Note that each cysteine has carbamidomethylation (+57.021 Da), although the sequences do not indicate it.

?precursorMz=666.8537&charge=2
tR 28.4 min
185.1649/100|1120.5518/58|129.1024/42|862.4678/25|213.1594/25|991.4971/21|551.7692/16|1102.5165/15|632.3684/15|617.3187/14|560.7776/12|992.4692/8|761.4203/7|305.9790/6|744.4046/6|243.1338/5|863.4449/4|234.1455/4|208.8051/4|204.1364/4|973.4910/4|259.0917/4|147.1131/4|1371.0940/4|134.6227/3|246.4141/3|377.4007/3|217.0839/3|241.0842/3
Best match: VIEETEERLSK - 0.99
PTMs: none; Error: -0.3 ppm; Bond coverage: 8 of 10; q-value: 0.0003; Protein match: Epiplakin (EPPK1, P58107); Neutral mass: 1331.693 Da; Order not shown by the fragments: E7-L9
What each peak is: y1 +K at 147.1131; y2 +S at 234.1455; y5 +ERL at 632.3684; y6 +E at 761.4203; y7 +T at 862.4678; y8 +E at 991.4971; y9 +E at 1120.5518; y9++ at 560.7776; y10++ +I at 617.3187; b2 +VI at 213.1594; y1-H2O at 129.1024; y8-H2O at 973.4910; y9-H2O++ at 551.7692; a2 at 185.1649; int. EE-H2O at 241.0842; int. IE at 243.1338; int. EE at 259.0917

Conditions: Species of origin: Homo sapiens. The sample: run type: fraction series; material: kidney cortex biopsy, pooled; fraction: gel slice 03. Peptides were produced with trypsin as the protease. Tandem mass spectra were obtained on Q Exactive HF.